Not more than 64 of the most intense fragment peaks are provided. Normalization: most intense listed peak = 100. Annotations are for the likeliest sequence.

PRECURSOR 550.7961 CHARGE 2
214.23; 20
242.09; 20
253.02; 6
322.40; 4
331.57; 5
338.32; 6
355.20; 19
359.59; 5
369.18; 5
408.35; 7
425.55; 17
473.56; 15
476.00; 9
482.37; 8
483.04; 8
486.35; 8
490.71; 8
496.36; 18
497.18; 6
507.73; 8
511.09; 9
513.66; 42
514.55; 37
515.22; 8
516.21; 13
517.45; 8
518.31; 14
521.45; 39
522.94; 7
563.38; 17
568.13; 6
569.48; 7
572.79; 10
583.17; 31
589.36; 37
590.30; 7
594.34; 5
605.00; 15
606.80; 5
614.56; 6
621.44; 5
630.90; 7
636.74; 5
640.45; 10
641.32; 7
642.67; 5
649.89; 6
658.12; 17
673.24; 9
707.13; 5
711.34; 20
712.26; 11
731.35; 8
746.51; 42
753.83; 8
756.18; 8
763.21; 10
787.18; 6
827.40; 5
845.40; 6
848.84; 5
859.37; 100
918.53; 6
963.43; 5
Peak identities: y4 496.36, y5 +S 583.17, y6 +Y 746.51, y7 +I 859.37, b2 +[+57.0215]-AL 242.09, b3 +I 355.20, b4 +Y 518.31, b7 +SAS 763.21, a2 214.23, y4 isotope 497.18
Sequence: [+57.0215]-ALIYSASYR
Certainty: 70%
Precursor neutral mass: 1099.578 Da

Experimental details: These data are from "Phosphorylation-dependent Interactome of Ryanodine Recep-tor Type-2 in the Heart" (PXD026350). The sample is from Mus musculus. Recorded for this sample: material: heart ventricle lysate. Proteins were subjected to digestion with trypsin. Spectra were recorded on LTQ Orbitrap Discovery using CID fragmentation. Fragment m/z values are accurate only to about 0.5.